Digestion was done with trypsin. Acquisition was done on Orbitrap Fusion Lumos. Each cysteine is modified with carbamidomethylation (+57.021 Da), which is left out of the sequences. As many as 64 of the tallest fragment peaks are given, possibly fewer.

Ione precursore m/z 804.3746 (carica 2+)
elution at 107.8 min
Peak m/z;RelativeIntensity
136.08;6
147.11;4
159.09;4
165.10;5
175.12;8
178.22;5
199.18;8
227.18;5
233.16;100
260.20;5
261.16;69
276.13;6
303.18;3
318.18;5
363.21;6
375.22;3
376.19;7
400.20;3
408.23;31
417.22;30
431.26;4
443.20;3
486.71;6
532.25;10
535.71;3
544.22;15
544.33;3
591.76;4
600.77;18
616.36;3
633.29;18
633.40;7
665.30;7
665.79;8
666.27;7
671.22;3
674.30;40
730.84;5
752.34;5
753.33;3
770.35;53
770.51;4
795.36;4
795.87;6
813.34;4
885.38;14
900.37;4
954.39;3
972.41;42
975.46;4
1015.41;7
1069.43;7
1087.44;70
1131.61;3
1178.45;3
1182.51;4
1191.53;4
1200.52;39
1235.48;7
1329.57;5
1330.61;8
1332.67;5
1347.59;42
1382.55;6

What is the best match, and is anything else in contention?
- FIFIDSDHTDNQR (0.99)

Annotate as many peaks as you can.
y1 at 175.12, y2 at 303.18, y3 at 417.22, y4 at 532.25, y5 at 633.29, y6 at 770.35, y7 at 885.38, y7^2 at 443.20, y8 at 972.41, y8^2 at 486.71, y9 at 1087.44, y9^2 at 544.22, y10 at 1200.52, y10^2 at 600.77, y11 at 1347.59, y11^2 at 674.30, y12^2 at 730.84, b2 at 261.16, b3 at 408.23, b8 at 975.46, b10 at 1191.53, y6-18 at 752.34, y6-17 at 753.33, y8-18 at 954.39, y9-18 at 1069.43, y9-17^2 at 535.71, y10-18 at 1182.51, y10-18^2 at 591.76, y11-18 at 1329.57, y11-18^2 at 665.30, y11-17^2 at 665.79, a2 at 233.16, internal FID at 376.19

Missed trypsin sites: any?
None were missed.

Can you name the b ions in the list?
b2, b3, b8 and b10.